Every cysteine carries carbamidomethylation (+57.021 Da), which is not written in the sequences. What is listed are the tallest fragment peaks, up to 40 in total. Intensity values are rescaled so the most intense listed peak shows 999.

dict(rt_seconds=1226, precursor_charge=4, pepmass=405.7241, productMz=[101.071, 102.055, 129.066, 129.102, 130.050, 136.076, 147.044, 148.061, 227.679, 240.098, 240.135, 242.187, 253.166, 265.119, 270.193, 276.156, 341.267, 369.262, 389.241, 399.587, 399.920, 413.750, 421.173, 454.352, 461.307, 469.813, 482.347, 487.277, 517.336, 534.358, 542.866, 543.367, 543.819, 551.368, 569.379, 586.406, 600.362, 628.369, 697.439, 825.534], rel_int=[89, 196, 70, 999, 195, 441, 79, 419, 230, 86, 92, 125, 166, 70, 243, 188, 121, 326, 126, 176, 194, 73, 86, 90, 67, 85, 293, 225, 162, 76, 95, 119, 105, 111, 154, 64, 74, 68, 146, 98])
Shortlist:
- YEQLIAKNRKDIE (prob. 90%)
Calculated mass: 1618.8679 Da
Cleavages seen: 4 of 12
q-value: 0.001
Protein match: Keratin, type I cytoskeletal 9 (KRT9, P35527)
Residues: 330-342
Protein's organism: Homo sapiens
Order not shown by the fragments: Y1-Q3, A6-I12
Identified fragments: {"y1": 148.061, "y8++": 487.277, "y9++": 543.819, "y10++": 600.362, "b3": 421.173, "y1-H2O": 130.050, "a2": 265.119, "immonium Q": 101.071, "immonium E": 102.055, "immonium Y": 136.076}

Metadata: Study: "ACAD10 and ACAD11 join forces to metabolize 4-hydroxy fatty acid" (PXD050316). The sample is from Homo sapiens. HA/SBP-tagged ACAD10 affinity-purified from HepG2 lysate with anti-HA or streptavidin beads; S-Trap digestion with trypsin/LysC; nano-LC reversed-phase C18 gradient; Orbitrap Fusion Lumos DDA with HCD, Orbitrap MS1/MS2; Proteome Discoverer Sequest search. Acquired on Orbitrap Fusion Lumos with HCD.